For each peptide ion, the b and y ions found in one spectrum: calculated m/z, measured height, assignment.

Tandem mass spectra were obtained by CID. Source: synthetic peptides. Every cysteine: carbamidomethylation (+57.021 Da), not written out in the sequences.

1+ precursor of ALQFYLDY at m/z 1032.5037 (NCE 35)
313.187[3] [b3+]
410.192[1] [y3+]
460.255[12] [b4+]
573.255[7] [y4+]
623.319[57] [b5+]
720.324[18] [y5+]
736.403[92] [b6+]
848.383[12] [y6+]
851.430[100] [b7+]

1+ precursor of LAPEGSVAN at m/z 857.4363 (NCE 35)
390.198[1] [y4+]
447.220[2] [y5+]
555.277[3] [b6+]
654.346[25] [b7+]
673.315[100] [y7+]
725.383[30] [b8+]
744.352[2] [y8+]

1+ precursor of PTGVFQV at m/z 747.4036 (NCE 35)
246.145[2] [y2+]
256.129[3] [b3+]
355.198[22] [b4+]
393.213[14] [y3+]
492.282[1] [y4+]
502.266[41] [b5+]
549.303[7] [y5+]
630.325[100] [b6+]
650.351[3] [y6+]

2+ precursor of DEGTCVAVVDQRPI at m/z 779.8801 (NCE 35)
229.155[9] [y2+]
385.256[15] [y3+]
403.146[4] [b4+]
498.795[3] [y9++]
513.314[33] [y4+]
563.177[6] [b5+]
578.811[3] [y10++]
628.341[100] [y5+]
629.335[32] [y11++]
657.845[27] [y12++]
662.245[23] [b6+]
665.806[23] [b12++]
714.333[46] [b13++]
722.367[15] [y13++]
727.410[89] [y6+]
733.282[25] [b7+]
826.478[46] [y7+]
832.351[45] [b8+]
897.515[68] [y8+]
931.419[63] [b9+]
996.584[15] [y9+]
1046.446[19] [b10+]
1156.614[20] [y10+]
1174.505[11] [b11+]
1257.662[2] [y11+]
1314.683[2] [y12+]
1330.606[47] [b12+]

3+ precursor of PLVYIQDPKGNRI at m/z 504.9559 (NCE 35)
211.144[10] [b2+]
294.185[1] [y5++]
310.213[4] [b3+]
342.711[38] [y6++]
459.267[6] [y4+]
464.254[3] [y8++]
473.276[2] [b4+]
520.796[6] [y9++]
586.360[2] [b5+]
587.362[3] [y5+]
602.328[25] [y10++]
651.862[100] [y11++]
684.415[7] [y6+]
691.383[2] [b12++]
708.404[16] [y12++]
799.442[2] [y7+]
829.445[14] [b7+]

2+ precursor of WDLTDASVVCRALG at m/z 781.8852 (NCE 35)
260.160[3] [y3+]
302.114[8] [b2+]
415.198[9] [b3+]
416.262[13] [y4+]
431.234[2] [y8++]
466.753[2] [y9++]
516.245[9] [b4+]
524.266[3] [y10++]
574.790[6] [y11++]
576.292[41] [y5+]
631.272[22] [b5+]
652.309[35] [b11++]
675.361[67] [y6+]
687.827[100] [b12++]
702.309[29] [b6+]
744.369[73] [b13++]
774.429[8] [y7+]
789.341[1] [b7+]
861.461[39] [y8+]
888.410[16] [b8+]
932.498[26] [y9+]
987.478[11] [b9+]
1047.525[22] [y10+]
1147.509[4] [b10+]
1148.573[24] [y11+]
1261.657[9] [y12+]
1303.610[14] [b11+]
1374.647[8] [b12+]
1376.684[2] [y13+]

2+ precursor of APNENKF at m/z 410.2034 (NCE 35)
166.086[9] [y1+]
169.097[5] [b2+]
283.140[2] [b3+]
294.181[2] [y2+]
326.158[8] [y5++]
327.664[1] [b6++]
374.685[100] [y6++]
526.226[2] [b5+]
537.267[4] [y4+]
651.310[22] [y5+]
654.321[11] [b6+]
748.362[3] [y6+]

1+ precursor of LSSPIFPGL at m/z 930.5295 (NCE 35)
286.176[10] [y3+]
433.245[35] [y4+]
498.292[1] [b5+]
643.381[65] [y6+]
645.361[100] [b6+]
730.413[23] [y7+]
742.413[7] [b7+]
799.435[12] [b8+]
817.445[1] [y8+]

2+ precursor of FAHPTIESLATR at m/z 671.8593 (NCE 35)
338.685[10] [y6++]
356.172[27] [b3+]
453.224[1] [b4+]
460.288[1] [y4+]
494.277[10] [y9++]
498.761[1] [b9++]
547.320[5] [y5+]
554.272[50] [b5+]
562.807[32] [y10++]
584.803[1] [b11++]
598.325[3] [y11++]
676.362[2] [y6+]
789.446[5] [y7+]
796.399[3] [b7+]
883.431[1] [b8+]
890.494[9] [y8+]
987.547[100] [y9+]
1124.606[1] [y10+]
1168.600[2] [b11+]